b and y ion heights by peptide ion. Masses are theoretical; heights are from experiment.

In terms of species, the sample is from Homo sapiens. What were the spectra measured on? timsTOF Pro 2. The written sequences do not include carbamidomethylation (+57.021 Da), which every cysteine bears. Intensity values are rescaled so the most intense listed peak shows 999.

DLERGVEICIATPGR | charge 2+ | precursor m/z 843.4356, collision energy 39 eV
<329.193, 476>[y3] <501.278, 860>[y5] <514.262, 154>[b4] <614.362, 522>[y6] <774.393, 353>[y7]
<799.394, 169>[b7] <887.477, 492>[y8] <912.479, 999>[b8] <1115.588, 400>[y10] <1172.609, 353>[y11]
<1185.593, 830>[b10]

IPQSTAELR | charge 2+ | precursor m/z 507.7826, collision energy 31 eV
<288.203, 320>[y2] <339.203, 640>[b3] <417.246, 628>[y3] <527.282, 999>[b5] <589.330, 128>[y5]
<676.362, 794>[y6]

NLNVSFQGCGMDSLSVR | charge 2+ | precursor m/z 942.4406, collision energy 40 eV
<228.134, 999>[b2] <342.177, 198>[b3] <361.219, 226>[y3] <441.246, 311>[b4] <474.303, 236>[y4]
<528.278, 688>[b5] <561.336, 452>[y5] <675.346, 443>[b6] <676.362, 104>[y6] <803.405, 594>[b7]
<860.426, 264>[b8] <864.424, 104>[y8] <1020.457, 113>[b9] <1024.455, 217>[y9] <1081.476, 113>[y10]
<1208.519, 122>[b11] <1209.535, 226>[y11] <1356.604, 471>[y12] <1443.635, 452>[y13] <1656.747, 104>[y15]

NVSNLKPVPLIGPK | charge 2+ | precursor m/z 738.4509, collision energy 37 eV
<214.119, 471>[b2] <301.151, 553>[b3] <301.187, 421>[y3] <414.271, 371>[y4] <415.194, 454>[b4]
<528.278, 91>[b5] <624.408, 256>[y6] <656.373, 99>[b6] <820.529, 999>[y8] <852.494, 248>[b8]
<948.624, 454>[y9] <949.547, 281>[b9] <1061.708, 83>[y10] <1062.631, 198>[b10] <1175.715, 83>[b11]
<1232.736, 215>[b12] <1262.783, 182>[y12]